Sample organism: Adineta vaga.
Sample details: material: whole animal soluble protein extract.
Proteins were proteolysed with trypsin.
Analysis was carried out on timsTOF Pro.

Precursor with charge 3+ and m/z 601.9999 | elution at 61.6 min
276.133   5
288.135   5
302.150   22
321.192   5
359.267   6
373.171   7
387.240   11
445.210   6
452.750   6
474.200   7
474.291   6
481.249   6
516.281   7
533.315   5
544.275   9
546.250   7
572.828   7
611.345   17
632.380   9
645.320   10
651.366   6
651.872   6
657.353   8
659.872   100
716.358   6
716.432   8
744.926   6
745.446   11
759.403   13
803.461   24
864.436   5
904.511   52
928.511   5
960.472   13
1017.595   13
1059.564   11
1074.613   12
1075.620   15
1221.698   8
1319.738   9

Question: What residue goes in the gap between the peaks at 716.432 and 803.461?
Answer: Between the peaks lies a gap of 87.029, matching serine (S), for which the residue mass is 87.032.

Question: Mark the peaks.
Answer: y3 +VLK at 359.267, y4 +D at 474.291, y6 +NK at 716.432, y7 +S at 803.461, y8 +T at 904.511, y9 +I at 1017.595, y10 +G at 1074.613, y11 +F at 1221.698, y11++ at 611.345, y12++ +P at 659.872, y14++ +GI at 744.926, b4 at 373.171, y12-NH3++ at 651.366, PFG internal at 302.150, PFGIT internal at 516.281, y12-NH3++ isotope at 651.872, y10 isotope at 1075.620

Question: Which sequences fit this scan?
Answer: TVDGIPFGITSNKDVLK (very strong)

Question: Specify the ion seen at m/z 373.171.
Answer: The peak at m/z 373.171 is the ion b4, which here means the first 4 residues (TVDG), charge 1+.

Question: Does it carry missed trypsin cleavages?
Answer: 1: after K13.